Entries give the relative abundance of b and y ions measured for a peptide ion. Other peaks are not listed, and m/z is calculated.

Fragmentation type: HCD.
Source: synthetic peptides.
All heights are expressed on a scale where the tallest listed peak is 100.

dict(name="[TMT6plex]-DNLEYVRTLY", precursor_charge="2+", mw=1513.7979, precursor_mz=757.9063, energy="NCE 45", m_z=[182.081,295.165,345.197,459.240,552.314,560.303,572.324,651.382,701.367,814.446,864.430,943.488,963.498,1056.572,1170.615], rel=[7,3,51,51,5,4,42,10,100,8,33,3,9,2,9], assignment=["y1","y2","b1","b2","y4","b7^2","b3","y5","b4","y6","b5","y7","b6","y8","y9"])

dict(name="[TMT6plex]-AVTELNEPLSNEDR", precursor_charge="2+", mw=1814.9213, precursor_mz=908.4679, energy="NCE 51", m_z=[175.119,290.146,301.207,400.276,419.188,501.323,533.231,620.263,630.366,743.450,830.400,857.493,986.536], rel=[66,18,100,43,4,32,3,3,50,11,5,6,2], assignment=["y1","y2","b1","b2","y3","b3","y4","y5","b4","b5","y7","b6","b7"])

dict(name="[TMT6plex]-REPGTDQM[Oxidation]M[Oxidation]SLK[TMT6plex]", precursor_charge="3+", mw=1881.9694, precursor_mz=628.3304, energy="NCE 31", m_z=[258.161,362.217,376.276,385.722,386.271,435.735,443.235,489.360,507.264,515.314,576.392,580.782,654.300,684.839,697.816,723.427,754.358,885.463,998.521,1013.521], rel=[4,2,12,1,3,3,100,9,9,8,14,8,3,8,2,5,2,5,10,3], assignment=["b2^2","y4^2","y1","b5^2","b1","y5^2","b6^2","y2","b7^2","b2","y3","b8^2","b9^2","y10^2","b10^2","y4","b11^2","b6","y6","b7"])

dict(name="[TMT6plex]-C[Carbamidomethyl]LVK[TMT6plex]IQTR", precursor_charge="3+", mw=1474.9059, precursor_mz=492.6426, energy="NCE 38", m_z=[175.119,276.167,390.201,404.225,437.787,480.309,487.321,503.285,517.309,536.851,543.863,600.881,602.353,651.404,874.567], rel=[51,5,26,5,7,100,14,21,9,56,16,47,14,30,2], assignment=["y1","y2","b1","y3","y5^2","b4^2","y6^2","b2","y4","b5^2","y7^2","b6^2","b3","b7^2","y5"])

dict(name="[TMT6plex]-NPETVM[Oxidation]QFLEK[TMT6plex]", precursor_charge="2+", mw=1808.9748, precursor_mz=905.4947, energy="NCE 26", m_z=[344.213,376.276,505.318,570.308,618.402,671.356,733.892,765.471,770.425,893.529,917.460,1040.565,1045.519,1139.633,1192.587,1240.681,1305.671,1434.714,1466.776], rel=[100,50,16,21,16,14,43,11,19,10,6,12,6,6,7,11,9,15,48], assignment=["b1","y1","y2","b3","y3","b4","y10^2","y4","b5","y5","b6","y6","b7","y7","b8","y8","b9","b10","y10"])

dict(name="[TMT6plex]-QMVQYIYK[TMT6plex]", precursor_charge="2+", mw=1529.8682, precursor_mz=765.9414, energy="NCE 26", m_z=[358.229,376.276,489.269,539.339,588.338,652.423,716.396,815.486,879.460,943.545,992.544,1042.613,1155.607,1173.654], rel=[100,64,83,94,91,57,87,80,63,87,59,46,34,69], assignment=["b1","y1","b2","y2","b3","y3","b4","y4","b5","y5","b6","y6","b7","y7"])

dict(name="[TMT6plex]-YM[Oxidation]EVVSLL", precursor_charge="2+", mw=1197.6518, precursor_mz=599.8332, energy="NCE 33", m_z=[132.102,245.186,332.218,393.234,540.269,669.312,768.380,867.448,954.480,1067.564], rel=[17,36,4,8,14,100,93,53,60,6], assignment=["y1","y2","y3","b1","b2","b3","b4","b5","b6","b7"])

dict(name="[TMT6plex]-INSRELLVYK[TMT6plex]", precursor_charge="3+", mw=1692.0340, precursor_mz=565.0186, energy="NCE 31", m_z=[270.173,319.707,343.254,350.719,376.276,415.240,457.297,471.782,528.324,539.339,544.329,575.363,577.858,618.879,638.407,659.390,675.901,700.430,751.492,864.576,942.557,993.618,1055.641,1154.709,1317.773], rel=[6,4,11,36,42,26,6,15,34,100,7,3,29,6,59,15,22,2,24,17,2,14,4,5,1], assignment=["y2^2","y3^2","b1","b4^2","y1","b5^2","b2","b6^2","b7^2","y2","b3","y7^2","b8^2","y8^2","y3","b9^2","y9^2","b4","y4","y5","b6","y6","b7","b8","b9"])

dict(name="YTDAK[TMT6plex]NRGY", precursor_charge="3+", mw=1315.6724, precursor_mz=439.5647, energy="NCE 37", m_z=[182.081,239.103,265.118,395.204,433.756,469.274,509.247,526.788,568.307,577.312], rel=[7,5,5,3,10,83,12,93,8,100], assignment=["y1","y2","b2","y3","y5^2","y6^2","y4","y7^2","b8^2","y8^2"])

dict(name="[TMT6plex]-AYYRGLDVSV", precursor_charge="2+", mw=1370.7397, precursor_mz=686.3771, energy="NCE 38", m_z=[118.086,205.118,301.207,420.732,464.271,477.274,534.787,584.322,627.334,627.838,840.457,908.484,1068.568,1071.547], rel=[3,13,10,3,8,3,100,6,7,8,1,2,3,3], assignment=["y1","y2","b1","b5^2","b2","b6^2","b7^2","b8^2","b3","b9^2","b5","y8","b7","y9"])

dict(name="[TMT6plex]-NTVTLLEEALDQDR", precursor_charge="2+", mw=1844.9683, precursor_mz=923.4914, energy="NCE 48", m_z=[175.119,290.146,344.213,418.204,445.261,533.231,544.329,645.377,717.353,758.461,846.395,871.545,1000.588,1088.522], rel=[100,10,73,65,60,6,32,51,11,21,5,11,4,2], assignment=["y1","y2","b1","y3","b2","y4","b3","b4","y6","b5","y7","b6","b7","y9"])